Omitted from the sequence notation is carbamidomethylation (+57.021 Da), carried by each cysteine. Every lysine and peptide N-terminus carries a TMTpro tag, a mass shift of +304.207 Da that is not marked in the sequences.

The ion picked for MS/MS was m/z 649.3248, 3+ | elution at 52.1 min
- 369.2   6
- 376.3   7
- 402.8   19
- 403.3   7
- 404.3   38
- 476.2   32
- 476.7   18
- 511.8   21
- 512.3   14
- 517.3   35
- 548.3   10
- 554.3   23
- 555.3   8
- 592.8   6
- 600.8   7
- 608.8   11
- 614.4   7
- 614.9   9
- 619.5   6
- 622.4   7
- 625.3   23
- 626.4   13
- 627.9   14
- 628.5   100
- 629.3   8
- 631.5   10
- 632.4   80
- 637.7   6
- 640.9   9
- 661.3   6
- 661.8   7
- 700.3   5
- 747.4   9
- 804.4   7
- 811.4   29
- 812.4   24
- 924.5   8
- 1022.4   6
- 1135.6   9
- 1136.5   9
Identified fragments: y3 369.2; b1 376.3; b6(2+) 402.8; b7(2+) 476.2; b8(2+) 511.8; b3 548.3; y5 554.3; y5+i 555.3; y11(2+) 600.8; b4 619.5; y6 625.3; b10(2+) 661.8; y13(2+) 700.3; b5 747.4; b6 804.4; y7 811.4; y8 924.5; b8 1022.4; b9 1135.6
Best candidate: AGDAQGM(ox)ALWAGQGHR
How sure: 0.99
Modified residues: oxidation on M7 | Calculated monoisotopic mass: 1944.9549 Da | Precursor mass error: -1.2 ppm | Bonds covered: 11 of 15 | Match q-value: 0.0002 | Organism: Streptomyces formicae | Precursor neutral mass: 1944.953 Da

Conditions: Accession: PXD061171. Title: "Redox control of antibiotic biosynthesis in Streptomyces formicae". The biological material was derived from Streptomyces formicae. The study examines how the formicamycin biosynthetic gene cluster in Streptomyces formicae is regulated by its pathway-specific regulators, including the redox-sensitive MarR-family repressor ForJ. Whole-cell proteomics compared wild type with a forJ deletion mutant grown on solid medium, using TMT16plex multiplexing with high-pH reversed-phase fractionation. The sample was digested using trypsin. Note that the data were acquired on Orbitrap Eclipse with CID fragmentation. Expect fragment mass errors of up to 0.5 m/z.